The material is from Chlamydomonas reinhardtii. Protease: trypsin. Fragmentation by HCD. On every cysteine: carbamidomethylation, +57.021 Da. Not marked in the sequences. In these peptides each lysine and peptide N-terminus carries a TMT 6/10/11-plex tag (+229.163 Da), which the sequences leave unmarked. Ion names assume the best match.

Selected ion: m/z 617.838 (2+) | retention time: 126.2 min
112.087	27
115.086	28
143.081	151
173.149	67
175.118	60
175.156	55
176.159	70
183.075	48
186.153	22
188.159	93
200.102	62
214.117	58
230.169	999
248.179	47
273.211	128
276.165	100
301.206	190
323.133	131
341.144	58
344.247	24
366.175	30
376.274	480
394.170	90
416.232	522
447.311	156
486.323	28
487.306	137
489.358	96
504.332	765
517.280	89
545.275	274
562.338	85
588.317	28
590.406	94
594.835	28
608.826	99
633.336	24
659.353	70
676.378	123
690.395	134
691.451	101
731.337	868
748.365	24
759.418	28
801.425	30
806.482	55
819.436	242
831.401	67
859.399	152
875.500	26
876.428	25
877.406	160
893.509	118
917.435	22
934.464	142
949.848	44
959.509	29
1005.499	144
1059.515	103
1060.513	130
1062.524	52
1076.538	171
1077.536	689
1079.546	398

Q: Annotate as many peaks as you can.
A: 376.27 (y1 +K), 504.33 (y2 +Q), 690.40 (y4 +AD), 819.44 (y5 +E), 934.46 (y6 +D), 301.21 (b1 +A), 416.23 (b2 +D), 545.28 (b3 +E), 731.34 (b5 +AD), 859.40 (b6 +Q), 486.32 (y2-H2O), 487.31 (y2-NH3), 801.43 (y5-H2O), 917.44 (y6-NH3), 273.21 (a1), 517.28 (a3), 831.40 (a6), 608.83 (precursor-H2O 2+), 230.17 (whole tag)

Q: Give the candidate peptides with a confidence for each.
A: ADEADQK
Posterior probability: 98%